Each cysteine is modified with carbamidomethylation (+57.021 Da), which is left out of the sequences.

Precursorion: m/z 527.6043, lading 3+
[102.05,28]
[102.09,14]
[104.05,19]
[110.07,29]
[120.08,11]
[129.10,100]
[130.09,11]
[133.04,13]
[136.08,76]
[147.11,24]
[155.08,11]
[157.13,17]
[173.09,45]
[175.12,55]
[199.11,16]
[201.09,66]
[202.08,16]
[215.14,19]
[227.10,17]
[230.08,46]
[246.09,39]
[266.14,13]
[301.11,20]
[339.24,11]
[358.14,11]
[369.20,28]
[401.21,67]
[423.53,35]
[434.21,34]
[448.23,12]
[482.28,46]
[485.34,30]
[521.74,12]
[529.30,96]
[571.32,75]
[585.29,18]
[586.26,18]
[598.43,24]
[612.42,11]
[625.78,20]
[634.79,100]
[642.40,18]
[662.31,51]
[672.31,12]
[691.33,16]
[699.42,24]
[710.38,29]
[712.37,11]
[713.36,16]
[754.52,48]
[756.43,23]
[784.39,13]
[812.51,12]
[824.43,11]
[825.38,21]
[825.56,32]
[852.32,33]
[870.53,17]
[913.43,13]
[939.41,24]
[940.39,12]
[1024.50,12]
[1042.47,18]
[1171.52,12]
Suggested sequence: RNYPMYNLKPER (secure)
Modified residues: none; Theoretical neutral mass: 1579.7929 Da; Matched intensity: 24%; Stretches of unproven order: R1-Y3, L8-K9, P10-E11
Interpreted peaks:
102.05 imm. E
104.05 imm. M
136.08 imm. Y
175.12 y1
266.14 b4(2+)
339.24 internal LKP
401.21 y3
434.21 b3
642.40 y5
662.31 b5
756.43 y6
825.38 b6
939.41 b7
Looks chimeric with: NDAGVLPLKK (2+, m/z 527.82): y1 147.11, b2 230.08, b3 301.11, b4 358.14, y4 485.34, y5 598.43, y7 754.52, y8 825.56

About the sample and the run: The sample was digested using trypsin. How were the spectra acquired? On Orbitrap Exploris 480, using HCD.